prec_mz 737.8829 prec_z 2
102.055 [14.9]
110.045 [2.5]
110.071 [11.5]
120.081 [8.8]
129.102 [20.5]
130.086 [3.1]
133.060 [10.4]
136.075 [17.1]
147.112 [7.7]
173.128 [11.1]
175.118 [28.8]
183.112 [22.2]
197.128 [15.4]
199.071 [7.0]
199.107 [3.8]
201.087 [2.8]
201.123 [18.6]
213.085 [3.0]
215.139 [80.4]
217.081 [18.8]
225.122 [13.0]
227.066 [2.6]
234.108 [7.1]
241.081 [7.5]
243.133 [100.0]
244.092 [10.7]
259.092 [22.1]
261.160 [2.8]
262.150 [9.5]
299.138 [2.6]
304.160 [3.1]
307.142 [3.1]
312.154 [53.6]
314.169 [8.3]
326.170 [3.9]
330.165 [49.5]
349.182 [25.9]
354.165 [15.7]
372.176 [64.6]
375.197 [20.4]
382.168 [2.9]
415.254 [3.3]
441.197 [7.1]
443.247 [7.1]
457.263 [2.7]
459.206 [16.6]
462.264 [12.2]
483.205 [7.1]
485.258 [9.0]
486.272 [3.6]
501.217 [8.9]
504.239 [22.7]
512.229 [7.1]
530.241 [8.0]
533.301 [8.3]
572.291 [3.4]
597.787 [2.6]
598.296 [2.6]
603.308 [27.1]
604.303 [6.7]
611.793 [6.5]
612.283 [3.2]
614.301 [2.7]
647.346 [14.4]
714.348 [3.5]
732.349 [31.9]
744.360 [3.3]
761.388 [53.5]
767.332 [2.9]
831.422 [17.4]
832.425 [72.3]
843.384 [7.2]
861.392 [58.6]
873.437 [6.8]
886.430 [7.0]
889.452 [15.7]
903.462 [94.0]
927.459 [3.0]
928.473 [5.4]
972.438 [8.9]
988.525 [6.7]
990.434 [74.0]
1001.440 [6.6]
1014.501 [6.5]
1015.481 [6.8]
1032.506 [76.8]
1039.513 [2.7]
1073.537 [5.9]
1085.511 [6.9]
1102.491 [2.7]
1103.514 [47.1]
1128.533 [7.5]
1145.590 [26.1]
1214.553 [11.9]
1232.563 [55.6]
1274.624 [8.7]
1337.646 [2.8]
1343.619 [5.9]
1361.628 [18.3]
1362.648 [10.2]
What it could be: {"ISELEAANNALSSR": "90%"}
Molecular formula: C60H103N19O24 | Error: +6.0 ppm | Intensity explained: 39% | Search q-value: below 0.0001 | Order taken from the database: I1-S2
Assignments: y9 at 903.46, y10 at 1032.51, y8 at 832.43, b3-H2O at 312.15, y7 at 761.39, b3 at 330.17, y1 at 175.12, y11 at 1145.59, y3 at 349.18, b2-H2O at 183.11, b2 at 201.12, internal-SELE at 459.21, immonium E at 102.06, y6 at 647.35, y4 at 462.26, a2 at 173.13, y2 at 262.15, y12 at 1274.62, y5 at 533.30, internal-LEA at 314.17, b4 at 443.25, y9-NH3 at 886.43, y10-NH3 at 1015.48, y10-H2O at 1014.50, b5 at 572.29, a4 at 415.25, y7-NH3 at 744.36
Looks chimeric with: IEELEEEVEAER, 2+, precursor 737.85. Ions: b2 at 243.13, y2 at 304.16, b3 at 372.18, y3 at 375.20, b4 at 485.26, y4 at 504.24, y5 at 603.31, b5 at 614.30, y6 at 732.35, y7 at 861.39, y8 at 990.43, y9 at 1103.51, y10 at 1232.56

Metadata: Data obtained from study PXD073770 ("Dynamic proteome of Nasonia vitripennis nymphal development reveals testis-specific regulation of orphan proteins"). Derived from Nasonia vitripennis. Digested with trypsin. What were the spectra measured on? Q Exactive HF.